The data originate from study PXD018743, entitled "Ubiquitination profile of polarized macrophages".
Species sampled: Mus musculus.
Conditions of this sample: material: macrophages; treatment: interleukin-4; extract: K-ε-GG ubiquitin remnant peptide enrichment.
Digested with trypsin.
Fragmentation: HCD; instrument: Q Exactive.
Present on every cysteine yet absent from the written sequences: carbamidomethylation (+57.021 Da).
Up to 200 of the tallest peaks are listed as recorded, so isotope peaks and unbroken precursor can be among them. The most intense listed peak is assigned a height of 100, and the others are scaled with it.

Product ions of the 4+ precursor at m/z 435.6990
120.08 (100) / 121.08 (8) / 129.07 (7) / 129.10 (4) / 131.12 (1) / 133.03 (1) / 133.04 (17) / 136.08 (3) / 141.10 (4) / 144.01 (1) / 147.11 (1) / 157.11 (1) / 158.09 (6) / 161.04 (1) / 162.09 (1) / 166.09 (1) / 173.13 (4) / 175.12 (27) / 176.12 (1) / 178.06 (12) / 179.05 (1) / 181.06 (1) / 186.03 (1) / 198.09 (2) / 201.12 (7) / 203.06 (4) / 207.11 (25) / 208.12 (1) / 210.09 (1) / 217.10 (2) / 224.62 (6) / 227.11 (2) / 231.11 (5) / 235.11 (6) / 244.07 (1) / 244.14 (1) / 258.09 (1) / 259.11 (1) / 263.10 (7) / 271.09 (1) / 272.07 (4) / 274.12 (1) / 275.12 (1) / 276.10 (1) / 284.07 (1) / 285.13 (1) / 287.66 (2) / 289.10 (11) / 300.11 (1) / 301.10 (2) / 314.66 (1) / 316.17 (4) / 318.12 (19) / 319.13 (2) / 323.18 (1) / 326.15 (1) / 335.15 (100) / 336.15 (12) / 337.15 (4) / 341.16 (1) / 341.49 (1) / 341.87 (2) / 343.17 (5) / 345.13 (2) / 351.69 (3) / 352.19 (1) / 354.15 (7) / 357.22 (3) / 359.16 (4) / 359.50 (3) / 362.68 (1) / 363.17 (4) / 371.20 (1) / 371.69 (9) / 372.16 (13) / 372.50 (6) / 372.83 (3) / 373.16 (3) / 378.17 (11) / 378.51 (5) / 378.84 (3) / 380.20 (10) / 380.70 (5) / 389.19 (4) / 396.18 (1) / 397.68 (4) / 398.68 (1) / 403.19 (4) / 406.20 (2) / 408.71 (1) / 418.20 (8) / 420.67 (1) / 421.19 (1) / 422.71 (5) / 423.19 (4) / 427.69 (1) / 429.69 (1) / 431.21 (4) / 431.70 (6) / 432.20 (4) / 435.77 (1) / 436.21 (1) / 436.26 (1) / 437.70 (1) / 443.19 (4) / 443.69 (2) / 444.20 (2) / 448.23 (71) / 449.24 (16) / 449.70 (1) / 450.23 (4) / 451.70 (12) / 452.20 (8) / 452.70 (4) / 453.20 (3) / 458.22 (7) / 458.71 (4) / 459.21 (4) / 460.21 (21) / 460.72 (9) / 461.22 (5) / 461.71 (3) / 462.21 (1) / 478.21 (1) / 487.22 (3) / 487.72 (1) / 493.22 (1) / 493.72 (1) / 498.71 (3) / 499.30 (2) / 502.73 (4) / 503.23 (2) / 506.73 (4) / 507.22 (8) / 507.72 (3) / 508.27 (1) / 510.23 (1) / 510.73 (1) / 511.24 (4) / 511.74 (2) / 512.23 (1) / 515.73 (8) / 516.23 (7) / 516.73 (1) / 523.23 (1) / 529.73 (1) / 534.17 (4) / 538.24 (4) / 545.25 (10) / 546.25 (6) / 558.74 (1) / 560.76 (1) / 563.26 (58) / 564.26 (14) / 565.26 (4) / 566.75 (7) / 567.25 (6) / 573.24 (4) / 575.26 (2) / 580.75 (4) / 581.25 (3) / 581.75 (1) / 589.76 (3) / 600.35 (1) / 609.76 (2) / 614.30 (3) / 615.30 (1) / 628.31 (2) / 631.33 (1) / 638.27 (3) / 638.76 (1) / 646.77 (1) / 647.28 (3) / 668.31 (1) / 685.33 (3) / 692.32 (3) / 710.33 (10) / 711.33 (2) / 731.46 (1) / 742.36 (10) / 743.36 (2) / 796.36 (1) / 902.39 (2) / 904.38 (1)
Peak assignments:
175.12 y1+ +R
335.15 y2+ +C
448.23 y3+ +I
224.62 y3++
563.26 y4+ +D
710.33 y5+ +F
235.11 b2+ +SF
372.16 b3+ +H
614.30 b4+ +K(gg)
742.36 b5+ +Q
371.69 b5++
902.39 b6+ +C
451.70 b6++
515.73 b7++ +Q
646.77 b9++ +FD
157.11 y1-H2O+
158.09 y1-NH3+
318.12 y2-NH3+
431.21 y3-NH3+
545.25 y4-H2O+
692.32 y5-H2O+
217.10 b2-H2O+
354.15 b3-H2O+
362.68 b5-H2O++
363.17 b5-NH3++
443.19 b6-NH3++
506.73 b7-H2O++
507.22 b7-NH3++
580.75 b8-NH3++
638.27 b9-NH3++
207.11 a2+
263.10 int FD
274.12 int IC
285.13 int FH
289.10 int QC
120.08 immonium F
133.04 immonium C(cam)
121.08 immonium F iso1
176.12 y1+ iso1
208.12 a2+ iso1
319.13 y2-NH3+ iso1
336.15 y2+ iso1
443.69 b6-NH3++ iso1
444.20 b6-NH3++ iso2
449.24 y3+ iso1
452.20 b6++ iso1
452.70 b6++ iso2
507.72 b7-NH3++ iso1
516.23 b7++ iso1
516.73 b7++ iso2
564.26 y4+ iso1
581.25 b8-NH3++ iso1
581.75 b8-NH3++ iso2
711.33 y5+ iso1
743.36 b5+ iso1
Top candidate: SFHK(gg)QCQFDICR (very strong)
Monoisotopic mass: 1738.7668 Da | Error: +0.1 ppm | Share of listed intensity explained: 64% | Bonds covered: 10 of 11 | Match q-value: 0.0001 | Protein match: C3H1-type domain-containing protein (Zc3h7a, Q3UBH9) | Position in protein: 624-635 | Order not fixed by the main ion series: S1-F2